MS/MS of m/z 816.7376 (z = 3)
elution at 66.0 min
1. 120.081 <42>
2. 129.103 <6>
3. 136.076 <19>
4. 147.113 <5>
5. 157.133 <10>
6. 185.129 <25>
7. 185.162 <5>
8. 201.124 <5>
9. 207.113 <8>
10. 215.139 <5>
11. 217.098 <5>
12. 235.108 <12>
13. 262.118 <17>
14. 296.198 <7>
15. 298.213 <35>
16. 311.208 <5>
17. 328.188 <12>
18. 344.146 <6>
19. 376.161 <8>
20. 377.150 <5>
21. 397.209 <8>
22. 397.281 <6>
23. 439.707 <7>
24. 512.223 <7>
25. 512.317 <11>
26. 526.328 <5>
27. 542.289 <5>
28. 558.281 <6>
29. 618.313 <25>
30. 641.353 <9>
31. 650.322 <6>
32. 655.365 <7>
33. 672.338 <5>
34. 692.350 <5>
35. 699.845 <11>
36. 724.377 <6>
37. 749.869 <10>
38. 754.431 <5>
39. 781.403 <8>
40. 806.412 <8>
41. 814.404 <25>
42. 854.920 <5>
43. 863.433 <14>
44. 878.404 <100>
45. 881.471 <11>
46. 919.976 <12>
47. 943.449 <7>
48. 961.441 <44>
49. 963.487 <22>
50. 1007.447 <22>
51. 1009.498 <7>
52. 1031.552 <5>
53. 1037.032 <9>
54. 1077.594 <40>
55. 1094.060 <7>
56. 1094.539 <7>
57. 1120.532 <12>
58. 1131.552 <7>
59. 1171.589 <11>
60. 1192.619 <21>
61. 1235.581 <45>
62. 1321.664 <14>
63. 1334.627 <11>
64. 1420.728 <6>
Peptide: FNNFSLNLN[+0.9840]TNHGHILVDYSK, 80% or FNNFSLNLNTN[+0.9840]HGHILVDYSK, 15%
Same sequence; the site is what is uncertain.
Measured neutral mass: 2447.191 Da
What each peak is for the leading candidate: y1 = 147.113 | y3 = 397.209 | y9 = 1031.552 | y12 2+ = 692.350 | y13 2+ = 749.869 | y14 2+ = 806.412 | y15 2+ = 863.433 | y16 2+ = 919.976 | y17 2+ = 963.487 | y18 2+ = 1037.032 | b2 = 262.118 | b3 = 376.161 | y1-H2O = 129.103 | y15-NH3 2+ = 854.920 | internal LVD = 328.188 | F immonium = 120.081 | Y immonium = 136.076

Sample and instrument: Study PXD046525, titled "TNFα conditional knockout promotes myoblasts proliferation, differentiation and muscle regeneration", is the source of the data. The sample was taken from Mus musculus. Sample details: material: primary myoblasts; genotype: floxed control (Tnf flox); time: 2 days differentiation; extract: cytoplasmic protein fraction. enzyme=trypsin. Tandem mass spectra were obtained on Orbitrap Exploris 480 by means of HCD fragmentation.